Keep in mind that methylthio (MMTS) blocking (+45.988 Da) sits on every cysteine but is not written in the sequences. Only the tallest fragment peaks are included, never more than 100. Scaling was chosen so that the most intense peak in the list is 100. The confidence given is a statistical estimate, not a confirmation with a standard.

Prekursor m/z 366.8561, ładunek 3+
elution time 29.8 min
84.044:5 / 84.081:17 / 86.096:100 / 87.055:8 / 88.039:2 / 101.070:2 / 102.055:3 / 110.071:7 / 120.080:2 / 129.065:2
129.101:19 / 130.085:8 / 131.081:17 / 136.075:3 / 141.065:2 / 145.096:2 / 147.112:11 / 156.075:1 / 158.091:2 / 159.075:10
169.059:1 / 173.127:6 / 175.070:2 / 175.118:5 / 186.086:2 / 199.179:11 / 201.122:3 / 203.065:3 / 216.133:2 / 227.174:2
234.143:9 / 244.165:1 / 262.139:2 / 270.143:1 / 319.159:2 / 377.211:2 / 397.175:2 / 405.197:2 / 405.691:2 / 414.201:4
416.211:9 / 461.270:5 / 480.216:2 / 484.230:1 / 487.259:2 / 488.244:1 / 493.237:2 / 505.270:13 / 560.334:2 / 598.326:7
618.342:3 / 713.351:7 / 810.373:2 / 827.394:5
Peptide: ISANN(deam)HNISK
Assignment confidence: 95%
Lower-ranked matches: nothing close
Modified residues: deamidation on N5 | Monoisotopic mass: 1097.5465 Da | Bonds covered: 8 of 9 | Protein's organism: Saccharomyces cerevisiae | Neutral mass: 1097.546 Da | Residues whose order the peaks leave open: N7-I8
Peak labels:
* 84.081 = immonium K-17
* 86.096 = immonium L/I
* 87.055 = immonium N
* 110.071 = immonium H
* 129.101 = y1-18
* 130.085 = y1-17
* 131.081 = internal SA-28
* 141.065 = internal SA-18
* 147.112 = y1
* 158.091 = internal AN-28
* 159.075 = internal SA
* 173.127 = a2
* 186.086 = internal AN
* 201.122 = b2
* 216.133 = y2-18
* 234.143 = y2
* 244.165 = a3
* 405.197 = y7-18^2
* 405.691 = y7-17^2
* 414.201 = y7^2
* 461.270 = y4
* 480.216 = internal N(deam)HNI
* 484.230 = y9-18^2
* 493.237 = y9^2
* 598.326 = y5
* 713.351 = y6
* 810.373 = y7-17
* 827.394 = y7

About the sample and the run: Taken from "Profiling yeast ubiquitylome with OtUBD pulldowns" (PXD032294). Sample source (organism): Saccharomyces cerevisiae. Sample conditions: material: whole cell lysate, affinity pulldown eluate; medium: YPD; time: mid-exponential phase. The peptides come from proteins digested with trypsin. Tandem mass spectra were obtained on Q Exactive.